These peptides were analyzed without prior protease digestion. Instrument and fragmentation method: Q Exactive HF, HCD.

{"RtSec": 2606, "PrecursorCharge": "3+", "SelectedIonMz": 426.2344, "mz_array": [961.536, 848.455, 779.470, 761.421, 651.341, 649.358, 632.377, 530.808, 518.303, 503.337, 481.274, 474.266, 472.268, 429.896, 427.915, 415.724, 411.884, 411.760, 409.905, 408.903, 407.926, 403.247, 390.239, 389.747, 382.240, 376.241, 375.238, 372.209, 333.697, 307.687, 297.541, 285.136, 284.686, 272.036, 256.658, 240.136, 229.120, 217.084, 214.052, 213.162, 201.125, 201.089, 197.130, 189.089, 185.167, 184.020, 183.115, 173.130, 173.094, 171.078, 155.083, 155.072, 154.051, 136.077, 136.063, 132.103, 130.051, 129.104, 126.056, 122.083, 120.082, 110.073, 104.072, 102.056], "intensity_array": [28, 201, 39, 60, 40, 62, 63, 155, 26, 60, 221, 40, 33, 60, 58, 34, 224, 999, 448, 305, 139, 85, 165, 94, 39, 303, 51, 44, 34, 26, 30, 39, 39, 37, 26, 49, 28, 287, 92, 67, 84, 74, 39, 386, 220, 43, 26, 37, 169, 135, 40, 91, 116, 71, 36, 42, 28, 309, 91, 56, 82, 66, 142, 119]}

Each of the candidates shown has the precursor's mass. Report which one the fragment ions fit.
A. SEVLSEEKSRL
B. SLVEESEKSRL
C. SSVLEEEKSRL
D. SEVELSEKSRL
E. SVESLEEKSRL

Answer: A

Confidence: 99%
Peak labels: y1 +L at 132.103; y3 +SR at 375.238; y4 +K at 503.337; y5 +E at 632.377; y6 +E at 761.421; y7 +S at 848.455; y8 +L at 961.536; y8^2+ at 481.274; y9^2+ +V at 530.808; b2 +SE at 217.084; y5-H2O^2+ at 307.687; y6-H2O^2+ at 372.209; y7-H2O^2+ at 415.724; y8-H2O^2+ at 472.268; a2 at 189.089; E immonium at 102.056